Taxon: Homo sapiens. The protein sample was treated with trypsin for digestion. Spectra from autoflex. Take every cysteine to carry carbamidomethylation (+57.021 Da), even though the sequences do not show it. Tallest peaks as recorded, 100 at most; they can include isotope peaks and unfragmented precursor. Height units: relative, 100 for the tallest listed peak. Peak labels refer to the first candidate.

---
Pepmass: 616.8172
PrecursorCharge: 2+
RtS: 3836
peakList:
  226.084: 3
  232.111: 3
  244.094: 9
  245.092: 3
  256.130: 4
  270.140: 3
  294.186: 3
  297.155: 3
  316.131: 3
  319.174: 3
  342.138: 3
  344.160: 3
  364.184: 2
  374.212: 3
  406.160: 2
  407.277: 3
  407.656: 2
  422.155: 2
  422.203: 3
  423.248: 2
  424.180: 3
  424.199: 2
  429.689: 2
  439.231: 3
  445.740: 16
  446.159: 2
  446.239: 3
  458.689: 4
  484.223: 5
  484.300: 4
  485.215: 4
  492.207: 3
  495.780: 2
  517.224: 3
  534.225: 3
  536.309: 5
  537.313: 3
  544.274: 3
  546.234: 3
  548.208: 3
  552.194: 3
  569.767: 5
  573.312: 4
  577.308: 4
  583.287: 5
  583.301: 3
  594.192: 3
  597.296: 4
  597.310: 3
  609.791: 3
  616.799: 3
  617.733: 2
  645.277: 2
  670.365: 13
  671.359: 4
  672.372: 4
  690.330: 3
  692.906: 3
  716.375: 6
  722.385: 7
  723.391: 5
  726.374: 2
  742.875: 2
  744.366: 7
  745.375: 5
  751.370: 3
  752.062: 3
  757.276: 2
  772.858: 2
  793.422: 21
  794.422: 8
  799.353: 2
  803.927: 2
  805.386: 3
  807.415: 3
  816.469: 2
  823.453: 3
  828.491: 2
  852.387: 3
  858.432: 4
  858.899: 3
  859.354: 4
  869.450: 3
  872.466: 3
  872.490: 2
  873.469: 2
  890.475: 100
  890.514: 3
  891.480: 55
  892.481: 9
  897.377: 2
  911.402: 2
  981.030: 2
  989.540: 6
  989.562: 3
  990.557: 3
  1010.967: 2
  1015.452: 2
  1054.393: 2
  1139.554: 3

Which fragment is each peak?
294.19 y2 +FK, 536.31 y4 +EI, 722.39 y5 +W, 793.42 y6 +A, 890.48 y7 +P, 445.74 y7^2+, 989.54 y8 +V, 244.09 b2 +EN, 872.47 y7-H2O, 226.08 b2-H2O, 422.20 b4-H2O, 744.37 internal PAWEIF, 446.24 y7^2+ 13C, 537.31 y4 13C, 723.39 y5 13C, 745.38 internal PAWEIF 13C, 794.42 y6 13C, 873.47 y7-H2O 13C, 891.48 y7 13C, 892.48 y7 13C2

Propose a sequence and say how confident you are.
ENVPAWEIFK (0.99)

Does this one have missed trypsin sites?
Count: 0.

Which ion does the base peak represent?
The ion at m/z 890.475 is y7, corresponding to the last 7 residues (PAWEIFK), charge 1+.